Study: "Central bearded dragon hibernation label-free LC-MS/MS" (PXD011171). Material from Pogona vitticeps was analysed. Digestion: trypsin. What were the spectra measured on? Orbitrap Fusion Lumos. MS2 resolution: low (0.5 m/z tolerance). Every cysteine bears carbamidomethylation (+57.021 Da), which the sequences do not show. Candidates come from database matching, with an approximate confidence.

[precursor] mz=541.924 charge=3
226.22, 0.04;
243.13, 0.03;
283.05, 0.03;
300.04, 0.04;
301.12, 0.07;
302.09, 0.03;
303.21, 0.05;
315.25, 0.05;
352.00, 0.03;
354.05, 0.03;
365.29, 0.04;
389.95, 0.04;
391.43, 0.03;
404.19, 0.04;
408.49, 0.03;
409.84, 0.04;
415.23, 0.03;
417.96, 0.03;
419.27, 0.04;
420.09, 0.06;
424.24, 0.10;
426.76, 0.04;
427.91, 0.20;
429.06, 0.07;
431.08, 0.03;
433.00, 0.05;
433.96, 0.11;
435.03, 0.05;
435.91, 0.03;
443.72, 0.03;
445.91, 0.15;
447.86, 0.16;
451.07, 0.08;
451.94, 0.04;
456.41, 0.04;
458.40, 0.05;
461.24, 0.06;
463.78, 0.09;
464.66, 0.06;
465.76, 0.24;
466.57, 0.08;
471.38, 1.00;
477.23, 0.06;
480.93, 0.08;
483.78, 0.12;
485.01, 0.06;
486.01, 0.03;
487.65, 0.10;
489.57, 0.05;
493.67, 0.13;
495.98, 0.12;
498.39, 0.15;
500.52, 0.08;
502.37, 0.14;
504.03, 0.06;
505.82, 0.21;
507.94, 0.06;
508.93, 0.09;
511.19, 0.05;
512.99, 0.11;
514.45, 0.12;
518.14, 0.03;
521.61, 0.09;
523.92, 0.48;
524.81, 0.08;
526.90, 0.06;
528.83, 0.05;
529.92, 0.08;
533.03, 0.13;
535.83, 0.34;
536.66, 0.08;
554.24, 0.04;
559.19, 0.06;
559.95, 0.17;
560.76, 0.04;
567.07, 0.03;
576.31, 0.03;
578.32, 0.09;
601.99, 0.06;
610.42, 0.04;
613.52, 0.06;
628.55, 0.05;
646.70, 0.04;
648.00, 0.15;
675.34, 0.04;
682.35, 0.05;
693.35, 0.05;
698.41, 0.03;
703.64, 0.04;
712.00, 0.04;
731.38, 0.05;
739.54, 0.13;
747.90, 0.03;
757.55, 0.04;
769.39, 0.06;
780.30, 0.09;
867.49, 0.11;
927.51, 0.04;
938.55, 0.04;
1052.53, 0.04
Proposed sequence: SGGKGGKGGASSDSSAADK
Confidence: 99%
Formula: C62H106N22O29; Backbone bonds with an ion: 11 of 18; From protein: Peptidyl-prolyl cis-trans isomerase (PIN4, A0A6J0UI29); Neutral mass: 1622.750 Da; Order taken from the database: G2-K4, G5-K7, A16-D18
Ions assigned:
mz,ion
404.19,y4
498.39,y11 2+
512.99,y18 3+
523.92,b13 2+
535.83,precursor-H2O 3+
578.32,y6
648.00,y15 2+
693.35,y7
739.54,b18 2+
780.30,y8
867.49,y9
938.55,y10
1052.53,y12